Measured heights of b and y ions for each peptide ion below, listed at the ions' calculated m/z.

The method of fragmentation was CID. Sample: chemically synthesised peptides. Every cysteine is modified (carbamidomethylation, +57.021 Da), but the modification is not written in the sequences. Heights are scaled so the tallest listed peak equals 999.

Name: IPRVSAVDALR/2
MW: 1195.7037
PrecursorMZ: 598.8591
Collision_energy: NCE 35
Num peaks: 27
175.1190 55 y1
211.1441 8 b2
277.1765 3 b5^2+
287.1714 2 y5^2+
288.2030 8 y2
359.2401 700 y3
362.2292 3 b7^2+
366.2060 8 y7^2+
367.2452 37 b3
419.7427 31 b8^2+
455.2613 18 b9^2+
466.3136 16 b4
474.2671 29 y4
493.7907 176 y9^2+
542.3171 109 y10^2+
553.3456 15 b5
573.3355 19 y5
624.3828 15 b6
644.3726 28 y6
723.4512 54 b7
731.4046 101 y7
830.4730 181 y8
838.4781 999 b8
909.5153 119 b9
986.5742 5 y9
1022.5993 179 b10
1083.6270 1 y10

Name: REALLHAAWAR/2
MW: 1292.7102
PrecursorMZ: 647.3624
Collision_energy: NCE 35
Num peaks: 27
246.1561 75 y2
286.1510 141 b2
292.1818 67 b5^2+
356.1879 49 y6^2+
357.1881 78 b3
360.7112 170 b6^2+
396.2298 587 b7^2+
431.7483 577 b8^2+
432.2354 324 y3
469.2720 79 y8^2+
470.2722 253 b4
503.2725 280 y4
524.7880 300 b9^2+
560.3065 999 b10^2+
569.3118 154 y10^2+
574.3096 658 y5
583.3562 708 b5
711.3685 534 y6
720.4152 475 b6
791.4523 310 b7
824.4526 454 y7
862.4894 507 b8
937.5366 183 y8
1008.5737 710 y9
1048.5687 162 b9
1119.6058 910 b10
1137.6163 983 y10

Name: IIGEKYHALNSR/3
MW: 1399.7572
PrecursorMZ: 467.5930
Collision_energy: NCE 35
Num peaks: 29
175.1190 1 y1
227.1754 48 b2
245.1426 1 y4^2+
262.1510 1 y2
271.1708 1 b5^2+
280.6612 1 y5^2+
284.1969 2 b3
349.1906 4 y6^2+
352.7025 1 b6^2+
376.1939 14 y3
413.2395 4 b4
421.2320 15 b7^2+
456.7505 14 b8^2+
489.2780 20 y4
494.7698 22 y8^2+
513.2925 5 b9^2+
541.3344 1 b5
559.2911 9 y9^2+
560.3151 30 y5
570.3140 7 b10^2+
587.8018 999 y10^2+
613.8300 1 b11^2+
644.3439 125 y11^2+
697.3740 10 y6
704.3978 1 b6
841.4567 1 b7
860.4373 8 y7
912.4938 1 b8
988.5323 1 y8